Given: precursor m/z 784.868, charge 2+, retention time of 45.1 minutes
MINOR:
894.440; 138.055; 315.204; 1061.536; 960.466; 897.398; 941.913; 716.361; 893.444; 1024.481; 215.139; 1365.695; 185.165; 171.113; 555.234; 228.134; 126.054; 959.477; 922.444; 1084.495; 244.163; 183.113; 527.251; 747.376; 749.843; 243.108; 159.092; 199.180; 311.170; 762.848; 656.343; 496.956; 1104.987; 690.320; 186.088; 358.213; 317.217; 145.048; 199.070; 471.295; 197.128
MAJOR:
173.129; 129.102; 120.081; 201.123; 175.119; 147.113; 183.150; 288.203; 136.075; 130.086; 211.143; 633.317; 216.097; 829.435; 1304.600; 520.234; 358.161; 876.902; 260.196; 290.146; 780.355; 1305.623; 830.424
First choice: TVENTMLM(ox)LTEDR (near certain, 99%)
Modified residues: oxidation on M8; Formula: C63H109N17O25S2; Intensity explained: 28%; Organism: Arabidopsis thaliana
Labelled peaks: {"a2": 173.129, "y1": 175.119, "b2-H2O": 183.113, "b2": 201.123, "y2": 290.146, "y4": 520.234, "b5-H2O": 527.251, "y5": 633.317, "y6-CH4SO": 716.361, "y6": 780.355, "y7": 893.444, "y8": 1024.481, "y9-CH4SO": 1061.536}

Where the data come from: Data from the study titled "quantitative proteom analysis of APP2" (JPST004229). Organism of origin: Arabidopsis thaliana. The study examines how Rubisco large subunit (RbcL) in Arabidopsis is processed at its N-terminus by chloroplast aminopeptidases (MetAP1C, AMPP2) and the acetyltransferase GNAT7. It asks how disrupting this pathway affects Rubisco assembly, stimulation and stability. This dataset is a quantitative proteome analysis related to AMPP2. Peptides were generated by digestion with trypsin. The peptide ions were fragmented by HCD; the mass spectrometer was Orbitrap Exploris 480.